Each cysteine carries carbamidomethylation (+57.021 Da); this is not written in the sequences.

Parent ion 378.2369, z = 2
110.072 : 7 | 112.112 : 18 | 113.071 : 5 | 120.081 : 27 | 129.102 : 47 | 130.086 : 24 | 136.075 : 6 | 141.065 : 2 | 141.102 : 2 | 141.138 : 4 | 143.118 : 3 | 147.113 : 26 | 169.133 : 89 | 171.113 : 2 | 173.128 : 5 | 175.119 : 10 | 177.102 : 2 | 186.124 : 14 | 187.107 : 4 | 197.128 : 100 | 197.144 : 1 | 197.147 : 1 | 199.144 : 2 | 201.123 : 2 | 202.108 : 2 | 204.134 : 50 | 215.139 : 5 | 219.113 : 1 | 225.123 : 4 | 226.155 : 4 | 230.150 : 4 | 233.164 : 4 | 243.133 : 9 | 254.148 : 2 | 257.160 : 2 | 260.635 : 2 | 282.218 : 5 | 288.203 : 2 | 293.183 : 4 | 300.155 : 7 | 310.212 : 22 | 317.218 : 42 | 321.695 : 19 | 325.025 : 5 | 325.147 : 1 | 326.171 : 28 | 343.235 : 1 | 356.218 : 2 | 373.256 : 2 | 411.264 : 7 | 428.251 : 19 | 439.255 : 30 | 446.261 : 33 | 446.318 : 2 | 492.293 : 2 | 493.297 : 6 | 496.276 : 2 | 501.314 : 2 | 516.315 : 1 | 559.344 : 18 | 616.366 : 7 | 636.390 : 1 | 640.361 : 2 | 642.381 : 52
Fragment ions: 147.113 [y1], 204.134 [y2], 317.218 [y3], 446.261 [y4], 559.344 [y5], 616.366 [y6], 197.128 [b2], 310.212 [b3], 439.255 [b4], 129.102 [y1-H2O], 130.086 [y1-NH3], 186.124 [y2-H2O], 187.107 [y2-NH3], 428.251 [y4-H2O], 112.112 [a1], 169.133 [a2], 282.218 [a3], 143.118 [GL-CO internal], 171.113 [GL internal], 215.139 [LE-CO internal], 225.123 [LE-H2O internal], 243.133 [LE internal], 300.155 [GLE internal], 356.218 [LEL internal]
Possible identities:
1) [+26.0157]-LGLELGK 0.85
2) something else 0.15
Calculated mass: 754.4589 Da
Backbone bonds with an ion: 6 of 6
Stretches of unproven order: none

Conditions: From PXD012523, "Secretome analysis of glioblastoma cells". Derived from Homo sapiens. The study asks which proteins glioblastoma cells secrete under hypoxia in a PERK-dependent way. Conditioned serum-free media from LN308 cells were collected after 72 h under hypoxia or normoxia, with or without the PERK inhibitor GSK2606414, and analysed by label-free shotgun proteomics. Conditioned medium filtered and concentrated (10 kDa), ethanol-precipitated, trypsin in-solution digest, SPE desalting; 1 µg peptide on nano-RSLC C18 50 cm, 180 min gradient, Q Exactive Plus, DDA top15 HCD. Experimental condition: strain: LN308 glioblastoma cell line; material: conditioned medium (secretome); medium: serum-free DMEM; extract: ethanol-precipitated proteins, tryptic digest. The protein sample was treated with trypsin for digestion. How were the ions fragmented? By HCD.